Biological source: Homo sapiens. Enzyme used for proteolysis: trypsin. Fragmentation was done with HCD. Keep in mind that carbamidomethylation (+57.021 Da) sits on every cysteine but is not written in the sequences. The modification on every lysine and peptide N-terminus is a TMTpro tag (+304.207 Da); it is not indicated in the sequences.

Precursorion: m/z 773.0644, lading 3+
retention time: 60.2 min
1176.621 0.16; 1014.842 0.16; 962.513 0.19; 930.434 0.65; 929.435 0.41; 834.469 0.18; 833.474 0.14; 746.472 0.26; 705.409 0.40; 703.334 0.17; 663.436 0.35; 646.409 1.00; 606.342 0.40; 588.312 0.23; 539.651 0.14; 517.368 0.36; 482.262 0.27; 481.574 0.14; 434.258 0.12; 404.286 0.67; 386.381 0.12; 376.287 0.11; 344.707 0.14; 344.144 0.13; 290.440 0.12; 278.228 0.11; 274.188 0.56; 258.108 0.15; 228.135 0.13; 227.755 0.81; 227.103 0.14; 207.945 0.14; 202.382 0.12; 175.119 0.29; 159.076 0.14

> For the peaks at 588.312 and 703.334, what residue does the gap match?
With a residue mass of 115.027, aspartate (D) matches the gap of 115.022.

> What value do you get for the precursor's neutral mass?
Computed: 2316.171 Da. Method: (m/z − 1.00728) × 3.

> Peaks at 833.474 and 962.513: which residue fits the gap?
A residue mass of 129.043, that of glutamate (E), matches the observed gap of 129.039.

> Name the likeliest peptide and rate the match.
EATVQEVDVIPEDGAADVR (prob. 99%)

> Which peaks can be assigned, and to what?
- y1, 175.12
- internal-AAD, 258.11
- y2, 274.19
- internal-EVD, 344.14
- b1, 434.26
- y6, 588.31
- b3, 606.34
- y7, 703.33
- b4, 705.41
- b5, 833.47
- y9, 929.44
- b6, 962.51
- b8, 1176.62

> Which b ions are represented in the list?
b1, b3, b4, b5, b6 and b8.